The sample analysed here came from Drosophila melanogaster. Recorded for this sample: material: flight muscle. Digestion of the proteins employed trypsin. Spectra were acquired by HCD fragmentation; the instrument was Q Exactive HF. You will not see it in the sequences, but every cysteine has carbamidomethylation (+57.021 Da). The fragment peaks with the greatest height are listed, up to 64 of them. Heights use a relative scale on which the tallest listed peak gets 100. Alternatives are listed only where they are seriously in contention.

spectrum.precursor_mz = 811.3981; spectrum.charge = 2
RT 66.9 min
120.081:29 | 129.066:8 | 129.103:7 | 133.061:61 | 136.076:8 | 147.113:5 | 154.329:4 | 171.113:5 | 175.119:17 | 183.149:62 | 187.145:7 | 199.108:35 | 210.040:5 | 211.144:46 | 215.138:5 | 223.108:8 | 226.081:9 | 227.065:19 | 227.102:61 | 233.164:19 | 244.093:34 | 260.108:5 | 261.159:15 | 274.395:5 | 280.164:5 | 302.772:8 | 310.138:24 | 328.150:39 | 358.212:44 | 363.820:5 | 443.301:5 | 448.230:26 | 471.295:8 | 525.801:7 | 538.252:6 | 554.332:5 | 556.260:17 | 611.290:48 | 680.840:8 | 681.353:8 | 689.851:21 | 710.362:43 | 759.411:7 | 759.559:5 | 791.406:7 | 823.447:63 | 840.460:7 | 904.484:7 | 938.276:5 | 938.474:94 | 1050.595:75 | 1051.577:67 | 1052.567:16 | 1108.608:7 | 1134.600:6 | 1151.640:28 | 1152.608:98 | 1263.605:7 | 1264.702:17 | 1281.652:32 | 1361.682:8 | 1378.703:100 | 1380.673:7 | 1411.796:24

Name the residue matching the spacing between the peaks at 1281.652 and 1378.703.
They sit 97.051 apart, and that matches proline (P) (residue mass 97.053).

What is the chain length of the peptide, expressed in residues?
Residues: 13.

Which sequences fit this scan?
DQPETIDLVYSWR
P(correct): 99%

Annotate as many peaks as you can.
immonium Y 136.08 | y1 175.12 | int TI-CO 187.15 | int PE-CO 199.11 | int TI 215.14 | b2-H2O 226.08 | b2-NH3 227.07 | int PE 227.10 | b2 244.09 | int PET-H2O 310.14 | int PET 328.15 | y3 448.23 | int PETID 556.26 | y4 611.29 | y11 2+ 689.85 | y5 710.36 | y6 823.45 | y7 938.47 | y9-H2O 1134.60 | y9 1152.61 | y10 1281.65 | y11-NH3 1361.68 | y11 1378.70

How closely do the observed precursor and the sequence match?
The calculated m/z is 811.3965, so the error is +2.0 ppm.

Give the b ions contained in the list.
b2.

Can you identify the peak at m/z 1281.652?
Ion: y10. m/z: 1281.652. Corresponds to the last 10 residues (ETIDLVYSWR), charge 1+.

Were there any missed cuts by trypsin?
Count: 0.